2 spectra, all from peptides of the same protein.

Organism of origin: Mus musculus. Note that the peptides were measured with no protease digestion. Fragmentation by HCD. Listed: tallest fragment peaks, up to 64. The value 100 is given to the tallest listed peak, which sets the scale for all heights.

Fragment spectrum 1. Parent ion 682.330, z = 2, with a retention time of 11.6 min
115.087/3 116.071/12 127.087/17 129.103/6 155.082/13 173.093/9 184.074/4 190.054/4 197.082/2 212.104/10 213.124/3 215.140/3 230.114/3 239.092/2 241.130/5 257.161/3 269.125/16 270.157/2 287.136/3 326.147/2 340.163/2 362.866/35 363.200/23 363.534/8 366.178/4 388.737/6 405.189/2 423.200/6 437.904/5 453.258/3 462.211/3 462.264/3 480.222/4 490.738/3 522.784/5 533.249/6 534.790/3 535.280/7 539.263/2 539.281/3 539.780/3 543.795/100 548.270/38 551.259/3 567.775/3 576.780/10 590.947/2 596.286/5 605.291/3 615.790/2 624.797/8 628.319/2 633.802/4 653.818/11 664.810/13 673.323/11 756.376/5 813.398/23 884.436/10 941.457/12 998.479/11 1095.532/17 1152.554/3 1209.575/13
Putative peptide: GPGGPGGAGGARGGAGGGP
How sure: confident
Other possibilities: n/a
Fragment annotation: 116.071 (y1), 173.093 (y2), 230.114 (y3), 287.136 (y4), 628.319 (y8), 756.376 (y10), 813.398 (y11), 884.436 (y12), 941.457 (y13), 998.479 (y14), 1095.532 (y15), 548.270 (y15++), 1152.554 (y16), 576.780 (y16++), 1209.575 (y17), 605.291 (y17++), 653.818 (y18++), 155.082 (b2), 212.104 (b3), 269.125 (b4), 366.178 (b5), 423.200 (b6), 480.222 (b7), 551.259 (b8), 539.263 (b15++), 567.775 (b16++), 596.286 (b17++), 624.797 (b18++), 405.189 (b6-H2O), 462.211 (b7-H2O), 533.249 (b8-H2O), 615.790 (b18-H2O++), 127.087 (a2), 241.130 (a4), 673.323 (precursor-H2O++), 340.163 (internal PGGAG)

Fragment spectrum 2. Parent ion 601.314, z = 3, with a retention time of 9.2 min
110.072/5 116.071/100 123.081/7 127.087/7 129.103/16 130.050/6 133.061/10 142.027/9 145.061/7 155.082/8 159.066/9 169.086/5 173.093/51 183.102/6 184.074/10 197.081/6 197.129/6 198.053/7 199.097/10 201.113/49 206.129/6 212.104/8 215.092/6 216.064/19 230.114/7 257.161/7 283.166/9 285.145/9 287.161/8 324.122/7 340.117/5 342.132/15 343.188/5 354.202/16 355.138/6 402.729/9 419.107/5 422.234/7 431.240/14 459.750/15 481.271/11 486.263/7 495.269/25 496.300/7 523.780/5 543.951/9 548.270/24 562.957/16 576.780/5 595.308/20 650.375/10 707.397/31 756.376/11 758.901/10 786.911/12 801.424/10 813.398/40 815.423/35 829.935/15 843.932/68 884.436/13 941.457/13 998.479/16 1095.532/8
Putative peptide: RKGPGPGGPGGAGGARGGAGGGP
How sure: confident
Other possibilities: n/a
Fragment annotation: 116.071 (y1), 173.093 (y2), 230.114 (y3), 756.376 (y10), 813.398 (y11), 884.436 (y12), 941.457 (y13), 998.479 (y14), 1095.532 (y15), 548.270 (y15++), 576.780 (y16++), 496.300 (b5), 650.375 (b7), 707.397 (b8), 354.202 (b8++), 402.729 (b9++), 431.240 (b10++), 459.750 (b11++), 495.269 (b12++), 523.780 (b13++), 786.911 (b20++), 815.423 (b21++), 843.932 (b22++), 155.082 (y2-H2O), 212.104 (y3-H2O), 422.234 (b10-H2O++), 486.263 (b12-H2O++), 595.308 (precursor-H2O+++)

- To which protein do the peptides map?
  Neurogranin (Nrgn, P60761).

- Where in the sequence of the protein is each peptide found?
  RKGPGPGGPGGAGGARGGAGGGP (53-75), GPGGPGGAGGARGGAGGGP (57-75).

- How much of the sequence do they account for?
  The peptides cover 23 of the 78 residues, i.e. 29%.